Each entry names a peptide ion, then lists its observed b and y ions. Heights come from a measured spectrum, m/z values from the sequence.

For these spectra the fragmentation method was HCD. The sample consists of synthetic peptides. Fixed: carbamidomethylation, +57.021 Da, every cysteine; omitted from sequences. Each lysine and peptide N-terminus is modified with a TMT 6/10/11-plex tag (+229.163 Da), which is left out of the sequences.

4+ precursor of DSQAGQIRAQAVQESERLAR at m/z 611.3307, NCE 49
x=175.119 y=100 y1+
x=246.156 y=24 y2+
x=258.174 y=23 y4++
x=322.696 y=4 y5++
x=345.197 y=53 b1+
x=359.240 y=38 y3+
x=366.212 y=32 y6++
x=430.733 y=2 y7++
x=432.229 y=35 b2+
x=453.244 y=2 y12+++
x=494.762 y=4 y8++
x=515.341 y=3 y4+
x=543.299 y=15 b8++
x=544.296 y=5 y9++
x=560.288 y=57 b3+
x=578.817 y=8 b9++
x=579.815 y=5 y10++
x=628.345 y=4 y17+++
x=631.325 y=21 b4+
x=642.847 y=33 b10++
x=643.844 y=7 y11++
x=678.365 y=13 b11++
x=679.363 y=8 y12++
x=688.346 y=19 b5+
x=700.042 y=2 y19+++
x=727.899 y=5 b12++
x=731.416 y=2 y6+
x=791.929 y=2 b13++
x=816.405 y=18 b6+
x=856.450 y=1 b14++
x=860.458 y=2 y7+
x=929.489 y=6 b7+
x=964.487 y=1 b16++

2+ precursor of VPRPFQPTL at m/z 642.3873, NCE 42
x=132.102 y=3 y1+
x=233.150 y=35 y2+
x=329.239 y=100 b1+
x=330.202 y=34 y3+
x=340.226 y=2 b4++
x=413.760 y=10 b5++
x=458.261 y=3 y4+
x=477.790 y=20 b6++
x=526.316 y=7 b7++
x=576.840 y=4 b8++
x=702.382 y=6 y6+
x=826.514 y=5 b5+
x=858.483 y=1 y7+
x=954.572 y=8 b6+
x=955.536 y=38 y8+

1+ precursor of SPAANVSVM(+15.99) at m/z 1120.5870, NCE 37
x=166.053 y=6 y1+
x=265.122 y=3 y2+
x=317.202 y=52 b1+
x=414.255 y=2 b2+
x=485.292 y=37 b3+
x=556.329 y=43 b4+
x=670.372 y=100 b5+
x=769.441 y=38 b6+
x=856.473 y=35 b7+
x=955.541 y=5 b8+

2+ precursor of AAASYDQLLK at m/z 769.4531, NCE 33
x=301.207 y=47 b1+
x=372.244 y=45 b2+
x=376.276 y=88 y1+
x=443.282 y=41 b3+
x=489.360 y=43 y2+
x=530.314 y=31 b4+
x=602.444 y=24 y3+
x=693.377 y=14 b5+
x=730.502 y=73 y4+
x=808.404 y=100 b6+
x=845.529 y=22 y5+
x=936.462 y=43 b7+
x=1008.593 y=20 y6+
x=1049.547 y=51 b8+
x=1095.625 y=31 y7+
x=1162.631 y=33 b9+
x=1166.662 y=30 y8+
x=1237.699 y=37 y9+

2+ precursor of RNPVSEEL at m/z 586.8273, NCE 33
x=132.102 y=10 y1+
x=348.721 y=19 b4++
x=386.271 y=8 b1+
x=390.187 y=2 y3+
x=392.237 y=11 b5++
x=456.759 y=44 b6++
x=477.219 y=3 y4+
x=500.314 y=13 b2+
x=521.280 y=100 b7++
x=673.340 y=10 y6+
x=696.435 y=8 b4+
x=783.467 y=4 b5+
x=1041.553 y=6 b7+

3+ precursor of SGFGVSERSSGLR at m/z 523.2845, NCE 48
x=175.119 y=100 y1+
x=288.203 y=5 y2+
x=317.202 y=14 b1+
x=338.198 y=10 y6++
x=345.224 y=12 y3+
x=374.224 y=55 b2+
x=402.720 y=3 y7++
x=432.257 y=16 y4+
x=446.236 y=3 y8++
x=519.289 y=37 y5+
x=521.292 y=47 b3+
x=524.281 y=3 y10++
x=525.282 y=5 b8++
x=568.799 y=1 b9++
x=578.314 y=86 b4+
x=597.815 y=2 y11++
x=612.315 y=4 b10++
x=626.326 y=6 y12++
x=640.825 y=5 b11++
x=677.382 y=14 b5+
x=697.367 y=2 b12++
x=764.414 y=6 b6+
x=891.464 y=3 y8+
x=893.457 y=3 b7+

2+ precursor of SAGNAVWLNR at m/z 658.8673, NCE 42
x=175.119 y=56 y1+
x=289.162 y=9 y2+
x=317.202 y=28 b1+
x=388.239 y=11 b2+
x=402.246 y=8 y3+
x=445.261 y=9 b3+
x=559.304 y=61 b4+
x=588.325 y=12 y4+
x=630.341 y=100 b5+
x=687.394 y=5 y5+
x=729.409 y=66 b6+
x=758.431 y=5 y6+
x=872.474 y=5 y7+
x=915.489 y=10 b7+
x=929.495 y=7 y8+
x=1000.532 y=8 y9+
x=1028.573 y=1 b8+

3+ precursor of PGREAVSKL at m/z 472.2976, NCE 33
x=132.102 y=18 y1+
x=270.676 y=29 b3++
x=335.198 y=24 b4++
x=370.716 y=15 b5++
x=384.244 y=6 b2+
x=420.250 y=18 b6++
x=463.766 y=15 b7++
x=489.360 y=33 y2+
x=544.835 y=6 y8++
x=576.392 y=100 y3+
x=675.460 y=26 y4+
x=746.497 y=17 y5+
x=875.540 y=15 y6+